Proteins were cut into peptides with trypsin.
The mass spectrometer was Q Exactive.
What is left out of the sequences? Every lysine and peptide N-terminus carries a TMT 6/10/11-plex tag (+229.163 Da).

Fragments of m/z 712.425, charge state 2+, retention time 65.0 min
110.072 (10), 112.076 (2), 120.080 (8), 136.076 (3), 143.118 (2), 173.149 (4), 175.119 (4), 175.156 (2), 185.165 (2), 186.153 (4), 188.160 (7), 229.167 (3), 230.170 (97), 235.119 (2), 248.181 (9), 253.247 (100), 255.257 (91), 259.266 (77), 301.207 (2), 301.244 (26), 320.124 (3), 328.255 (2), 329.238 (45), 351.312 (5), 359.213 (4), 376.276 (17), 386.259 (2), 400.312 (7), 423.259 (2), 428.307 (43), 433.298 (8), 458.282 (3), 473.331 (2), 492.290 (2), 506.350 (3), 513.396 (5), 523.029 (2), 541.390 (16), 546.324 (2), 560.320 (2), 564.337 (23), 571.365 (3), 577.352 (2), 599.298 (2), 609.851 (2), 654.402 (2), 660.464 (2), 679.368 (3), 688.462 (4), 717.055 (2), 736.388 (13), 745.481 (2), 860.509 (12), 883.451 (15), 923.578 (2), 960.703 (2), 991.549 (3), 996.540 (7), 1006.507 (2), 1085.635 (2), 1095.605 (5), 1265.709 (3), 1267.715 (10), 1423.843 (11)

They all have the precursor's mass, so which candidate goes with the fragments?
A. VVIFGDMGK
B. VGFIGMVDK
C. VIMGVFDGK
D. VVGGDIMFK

Answer: A
Matched b and y ions per candidate: 15 for A, 4 for B, 5 for C and 5 for D.

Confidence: 99%
Peak labels: Imm-F (120.080); whole tag (230.170); a1 (301.244); internal FGD (320.124); b1 (329.238); y1 (376.276); a2 (400.312); b2 (428.307); y2 (433.298); a3 (513.396); b3 (541.390); y3-H2O (546.324); y3 (564.337); a4 (660.464); y4 (679.368); b4 (688.462); y5 (736.388); b5 (745.481); b6 (860.509); y6 (883.451); b7 (991.549); y7 (996.540); y8 (1095.605); precursor (1423.843)